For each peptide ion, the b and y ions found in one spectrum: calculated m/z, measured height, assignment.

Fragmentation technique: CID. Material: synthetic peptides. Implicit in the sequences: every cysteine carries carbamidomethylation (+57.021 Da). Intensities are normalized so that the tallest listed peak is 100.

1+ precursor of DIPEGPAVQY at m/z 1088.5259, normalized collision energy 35
577.298=11 [y(5)]
634.320=19 [y(6)]
680.325=9 [b(7)]
779.393=87 [b(8)]
860.415=100 [y(8)]
907.452=58 [b(9)]

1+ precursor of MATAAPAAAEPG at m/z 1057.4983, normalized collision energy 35
612.299=12 [y(7)]
614.297=3 [b(7)]
683.336=3 [y(8)]
685.334=7 [b(8)]
754.373=2 [y(9)]
756.371=12 [b(9)]
885.413=100 [b(10)]
982.466=5 [b(11)]

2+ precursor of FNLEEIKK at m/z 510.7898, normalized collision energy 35
147.113=3 [y(1)]
259.171=1 [y(4)++]
262.119=64 [b(2)]
275.208=8 [y(2)]
375.203=11 [b(3)]
380.234=16 [y(6)++]
388.292=15 [y(3)]
437.256=40 [y(7)++]
504.245=4 [b(4)]
517.334=8 [y(4)]
633.288=8 [b(5)]
646.377=54 [y(5)]
746.372=12 [b(6)]
759.461=100 [y(6)]
873.504=12 [y(7)]
874.467=11 [b(7)]

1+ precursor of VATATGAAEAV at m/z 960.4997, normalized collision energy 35
501.267=8 [b(6)]
517.262=4 [y(6)]
572.304=14 [b(7)]
618.309=10 [y(7)]
643.341=18 [b(8)]
689.346=4 [y(8)]
772.384=59 [b(9)]
790.394=9 [y(9)]
843.421=100 [b(10)]
861.431=1 [y(10)]

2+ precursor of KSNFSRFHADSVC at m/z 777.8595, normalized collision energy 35
278.117=3 [y(2)]
365.149=4 [y(3)]
477.246=1 [b(4)]
480.176=4 [y(4)]
502.757=3 [b(8)++]
538.275=9 [b(9)++]
551.213=5 [y(5)]
564.278=2 [b(5)]
595.789=65 [b(10)++]
613.275=2 [y(10)++]
639.305=31 [b(11)++]
670.296=14 [y(11)++]
688.272=11 [y(6)]
688.839=100 [b(12)++]
713.812=41 [y(12)++]
720.379=10 [b(6)]
835.340=6 [y(7)]
867.447=11 [b(7)]
991.441=4 [y(8)]
1004.506=32 [b(8)]
1075.543=16 [b(9)]
1078.474=10 [y(9)]
1190.570=25 [b(10)]
1225.542=5 [y(10)]
1277.602=2 [b(11)]
1339.585=4 [y(11)]
1376.671=5 [b(12)]
1426.617=5 [y(12)]

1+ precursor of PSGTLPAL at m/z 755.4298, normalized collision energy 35
242.114=5 [b(3)]
300.192=31 [y(3)]
343.161=12 [b(4)]
413.276=14 [y(4)]
456.245=100 [b(5)]
553.298=10 [b(6)]
571.345=2 [y(6)]
624.335=43 [b(7)]
658.377=2 [y(7)]

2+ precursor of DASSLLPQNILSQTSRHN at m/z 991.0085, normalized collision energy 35
426.221=2 [y(3)]
474.219=6 [b(5)]
513.253=3 [y(4)]
587.304=7 [b(6)]
614.300=8 [y(5)]
697.860=29 [y(12)++]
742.359=6 [y(6)]
754.402=18 [y(13)++]
810.944=5 [y(14)++]
812.415=7 [b(8)]
829.391=23 [y(7)]
854.460=8 [y(15)++]
897.977=6 [y(16)++]
924.982=13 [b(17)++]
926.458=6 [b(9)]
933.495=37 [y(17)++]
942.475=20 [y(8)]
1039.542=5 [b(10)]
1055.559=5 [y(9)]
1152.626=5 [b(11)]
1169.602=8 [y(10)]
1239.658=1 [b(12)]
1297.661=4 [y(11)]
1394.714=100 [y(12)]
1507.798=7 [y(13)]
1711.897=3 [b(16)]

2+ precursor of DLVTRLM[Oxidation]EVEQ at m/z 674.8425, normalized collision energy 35
229.118=4 [b(2)]
276.119=16 [y(2)]
328.187=3 [b(3)]
375.187=7 [y(3)]
429.234=2 [b(4)]
487.752=4 [b(8)++]
504.230=13 [y(4)]
537.287=10 [b(9)++]
560.787=10 [y(9)++]
585.336=9 [b(5)]
601.808=31 [b(10)++]
617.329=2 [y(10)++]
651.265=10 [y(5)]
698.420=12 [b(6)]
764.349=7 [y(6)]
845.455=30 [b(7)]
920.451=4 [y(7)]
974.498=28 [b(8)]
1021.498=14 [y(8)]
1073.566=100 [b(9)]
1120.567=2 [y(9)]
1202.609=68 [b(10)]

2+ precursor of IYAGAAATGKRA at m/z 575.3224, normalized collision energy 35
246.156=4 [y(2)]
277.155=19 [b(2)]
337.701=3 [y(7)++]
348.192=6 [b(3)]
373.219=3 [y(8)++]
374.251=4 [y(3)]
401.730=25 [y(9)++]
405.213=2 [b(4)]
431.272=25 [y(4)]
437.249=100 [y(10)++]
476.250=7 [b(5)]
518.780=66 [y(11)++]
530.799=21 [b(11)++]
532.320=31 [y(5)]
547.287=8 [b(6)]
603.357=46 [y(6)]
618.325=4 [b(7)]
674.394=53 [y(7)]
719.372=2 [b(8)]
745.432=17 [y(8)]
802.453=45 [y(9)]
873.490=80 [y(10)]
904.489=2 [b(10)]
1036.553=3 [y(11)]

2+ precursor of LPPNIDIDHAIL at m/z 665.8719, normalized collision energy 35
211.144=5 [b(2)]
245.186=4 [y(2)]
316.223=2 [y(3)]
422.240=3 [b(4)]
453.282=5 [y(4)]
455.256=1 [y(8)++]
508.264=10 [b(9)++]
512.277=1 [y(9)++]
535.324=15 [b(5)]
543.783=82 [b(10)++]
560.803=26 [y(10)++]
568.309=9 [y(5)]
600.325=100 [b(11)++]
609.330=95 [y(11)++]
650.351=10 [b(6)]
681.393=6 [y(6)]
763.435=6 [b(7)]
796.420=8 [y(7)]
878.462=5 [b(8)]
909.504=3 [y(8)]
1015.521=5 [b(9)]
1023.547=2 [y(9)]
1086.558=11 [b(10)]
1120.600=61 [y(10)]
1199.642=2 [b(11)]

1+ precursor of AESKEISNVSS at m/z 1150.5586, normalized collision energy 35
416.214=3 [b(4)]
545.257=16 [b(5)]
606.309=3 [y(6)]
658.341=35 [b(6)]
735.352=2 [y(7)]
745.373=13 [b(7)]
859.416=12 [b(8)]
863.447=7 [y(8)]
950.479=35 [y(9)]
958.484=100 [b(9)]
1045.516=34 [b(10)]

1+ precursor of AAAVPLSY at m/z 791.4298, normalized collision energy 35
269.113=3 [y(2)]
313.187=2 [b(4)]
382.197=2 [y(3)]
479.250=100 [y(4)]
523.324=5 [b(6)]
578.318=4 [y(5)]
610.356=18 [b(7)]
649.356=2 [y(6)]

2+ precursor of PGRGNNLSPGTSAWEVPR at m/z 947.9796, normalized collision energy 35
272.172=4 [y(2)]
311.183=3 [b(3)]
368.204=1 [b(4)]
371.240=28 [y(3)]
482.247=4 [b(5)]
500.283=5 [y(4)]
501.754=1 [y(9)++]
593.796=1 [y(11)++]
596.290=11 [b(6)]
605.302=3 [b(13)++]
686.362=10 [y(5)]
698.342=5 [b(14)++]
709.374=10 [b(7)]
757.399=11 [y(6)]
762.863=16 [b(15)++]
792.892=5 [y(15)++]
796.406=23 [b(8)]
812.397=10 [b(16)++]
844.431=12 [y(7)]
860.924=3 [b(17)++]
870.942=14 [y(16)++]
893.459=8 [b(9)]
899.453=10 [y(17)++]
1002.500=8 [y(9)]
1051.528=4 [b(11)]
1099.553=100 [y(10)]
1138.560=4 [b(12)]
1186.585=51 [y(11)]
1209.597=12 [b(13)]
1299.669=16 [y(12)]
1395.676=9 [b(14)]
1413.712=13 [y(13)]
1524.719=88 [b(15)]
1527.755=5 [y(14)]
1584.776=25 [y(15)]
1623.787=36 [b(16)]
1720.840=5 [b(17)]